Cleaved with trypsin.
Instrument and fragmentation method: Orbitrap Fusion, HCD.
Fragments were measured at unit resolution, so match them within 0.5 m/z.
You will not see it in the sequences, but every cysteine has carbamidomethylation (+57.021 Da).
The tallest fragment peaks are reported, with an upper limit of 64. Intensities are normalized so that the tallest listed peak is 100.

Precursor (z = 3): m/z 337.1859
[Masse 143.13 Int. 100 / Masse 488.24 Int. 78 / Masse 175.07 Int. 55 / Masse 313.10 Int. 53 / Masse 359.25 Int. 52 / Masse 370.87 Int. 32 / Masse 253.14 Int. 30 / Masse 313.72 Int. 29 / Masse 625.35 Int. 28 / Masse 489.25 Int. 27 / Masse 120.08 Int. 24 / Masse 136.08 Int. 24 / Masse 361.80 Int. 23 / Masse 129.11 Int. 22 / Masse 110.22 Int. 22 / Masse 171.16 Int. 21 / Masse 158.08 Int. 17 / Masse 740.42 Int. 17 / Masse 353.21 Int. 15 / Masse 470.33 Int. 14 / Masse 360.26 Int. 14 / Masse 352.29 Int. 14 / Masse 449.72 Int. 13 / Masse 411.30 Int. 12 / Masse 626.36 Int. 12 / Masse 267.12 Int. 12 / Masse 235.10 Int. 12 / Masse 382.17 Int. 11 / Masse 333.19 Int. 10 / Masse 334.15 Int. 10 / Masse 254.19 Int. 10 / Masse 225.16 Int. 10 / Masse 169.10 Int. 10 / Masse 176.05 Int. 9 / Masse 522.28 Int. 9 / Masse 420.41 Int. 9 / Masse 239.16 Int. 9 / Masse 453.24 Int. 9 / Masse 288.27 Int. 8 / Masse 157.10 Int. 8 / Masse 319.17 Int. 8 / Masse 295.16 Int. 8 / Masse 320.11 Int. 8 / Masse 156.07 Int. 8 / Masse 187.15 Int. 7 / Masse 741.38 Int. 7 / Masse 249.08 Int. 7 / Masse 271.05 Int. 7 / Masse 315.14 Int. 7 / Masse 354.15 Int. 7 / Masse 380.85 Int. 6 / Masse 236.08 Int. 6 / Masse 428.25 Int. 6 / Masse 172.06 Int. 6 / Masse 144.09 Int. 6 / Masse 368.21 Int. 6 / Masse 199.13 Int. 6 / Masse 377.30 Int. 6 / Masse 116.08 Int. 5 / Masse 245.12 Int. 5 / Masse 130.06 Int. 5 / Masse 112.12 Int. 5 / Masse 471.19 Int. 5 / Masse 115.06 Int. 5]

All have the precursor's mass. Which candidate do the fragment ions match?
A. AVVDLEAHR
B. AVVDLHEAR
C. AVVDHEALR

Option C, AVVDHEALR. How many b and y ions does each candidate match? 7 for A, 7 for B and 13 for C.

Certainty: 99%
Peak labels: 175.07: y1, 288.27: y2, 359.25: y3, 488.24: y4, 625.35: y5, 313.10: y5^2+, 740.42: y6, 370.87: y6^2+, 420.41: y7^2+, 171.16: b2, 522.28: b5, 157.10: y1-H2O, 158.08: y1-NH3, 143.13: a2, 361.80: b7^2+ or y6-H2O^2+, 110.22: imm H, 360.26: y3 isotope, 489.25: y4 isotope, 626.36: y5 isotope, 741.38: y6 isotope